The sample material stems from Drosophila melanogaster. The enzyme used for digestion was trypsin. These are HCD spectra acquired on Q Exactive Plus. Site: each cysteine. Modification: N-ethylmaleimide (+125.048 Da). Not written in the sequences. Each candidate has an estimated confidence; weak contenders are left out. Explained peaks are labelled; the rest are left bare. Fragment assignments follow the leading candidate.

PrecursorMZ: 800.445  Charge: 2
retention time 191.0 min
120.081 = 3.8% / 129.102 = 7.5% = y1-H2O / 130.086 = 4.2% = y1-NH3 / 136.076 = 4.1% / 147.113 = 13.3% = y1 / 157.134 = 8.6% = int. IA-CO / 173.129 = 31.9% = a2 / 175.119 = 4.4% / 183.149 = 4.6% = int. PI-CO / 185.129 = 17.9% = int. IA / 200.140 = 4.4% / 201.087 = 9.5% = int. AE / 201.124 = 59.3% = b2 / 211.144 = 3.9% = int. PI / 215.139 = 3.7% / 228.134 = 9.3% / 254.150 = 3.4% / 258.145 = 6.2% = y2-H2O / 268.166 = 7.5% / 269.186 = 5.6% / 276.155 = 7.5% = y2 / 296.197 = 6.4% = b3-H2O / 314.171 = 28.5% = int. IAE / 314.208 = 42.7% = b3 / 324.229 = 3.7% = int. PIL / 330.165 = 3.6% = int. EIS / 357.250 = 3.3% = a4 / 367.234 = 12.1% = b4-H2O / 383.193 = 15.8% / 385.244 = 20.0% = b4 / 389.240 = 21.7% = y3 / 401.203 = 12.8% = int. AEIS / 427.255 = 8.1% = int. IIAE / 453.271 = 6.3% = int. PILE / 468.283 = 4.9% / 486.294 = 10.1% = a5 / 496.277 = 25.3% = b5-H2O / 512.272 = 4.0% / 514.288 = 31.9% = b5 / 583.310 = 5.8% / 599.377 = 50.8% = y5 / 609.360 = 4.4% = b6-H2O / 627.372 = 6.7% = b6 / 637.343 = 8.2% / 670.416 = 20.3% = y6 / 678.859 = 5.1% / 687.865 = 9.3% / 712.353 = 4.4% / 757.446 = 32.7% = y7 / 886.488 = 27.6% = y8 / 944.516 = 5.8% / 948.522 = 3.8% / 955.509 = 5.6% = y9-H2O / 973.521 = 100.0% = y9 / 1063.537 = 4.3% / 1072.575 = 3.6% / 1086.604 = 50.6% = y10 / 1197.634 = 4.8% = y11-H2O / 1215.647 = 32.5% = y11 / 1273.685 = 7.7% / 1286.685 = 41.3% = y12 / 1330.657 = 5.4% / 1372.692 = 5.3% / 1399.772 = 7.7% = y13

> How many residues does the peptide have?
15 amino acid residues.

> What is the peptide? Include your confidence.
SIIAEISESAPILEK
Probability correct: 99%
Next best: n/a